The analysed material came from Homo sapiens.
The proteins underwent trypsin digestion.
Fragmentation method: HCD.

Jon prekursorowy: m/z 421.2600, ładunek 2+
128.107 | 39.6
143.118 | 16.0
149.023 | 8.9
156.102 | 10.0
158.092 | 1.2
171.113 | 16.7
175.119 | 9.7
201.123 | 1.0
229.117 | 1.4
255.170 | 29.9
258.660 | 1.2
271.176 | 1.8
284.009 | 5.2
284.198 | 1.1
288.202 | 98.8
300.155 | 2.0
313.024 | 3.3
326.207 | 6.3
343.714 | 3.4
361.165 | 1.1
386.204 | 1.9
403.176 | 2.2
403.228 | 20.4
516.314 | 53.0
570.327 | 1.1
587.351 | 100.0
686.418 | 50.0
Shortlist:
- [Acetyl]-IVALDLR - very strong, 99%
Calculated monoisotopic mass: 840.5069 Da | Error: -1.7 ppm | Explained intensity: 96% | Source protein: Protein phosphatase methylesterase 1 (PPME1, Q9Y570) | Species: Homo sapiens | Stretches of unproven order: none
Ion assignments: 175.119 -> y1 | 288.202 -> y2 | 403.228 -> y3 | 516.314 -> y4 | 258.660 -> y4^2+ | 587.351 -> y5 | 686.418 -> y6 | 343.714 -> y6^2+ | 156.102 -> b1 | 255.170 -> b2 | 326.207 -> b3 | 158.092 -> y1-17 | 271.176 -> y2-17 | 386.204 -> y3-17 | 570.327 -> y5-17 | 128.107 -> a1 | 143.118 -> int. VA-28 | 171.113 -> int. VA | 201.123 -> int. LD-28 | 229.117 -> int. LD | 284.198 -> int. VAL | 300.155 -> int. ALD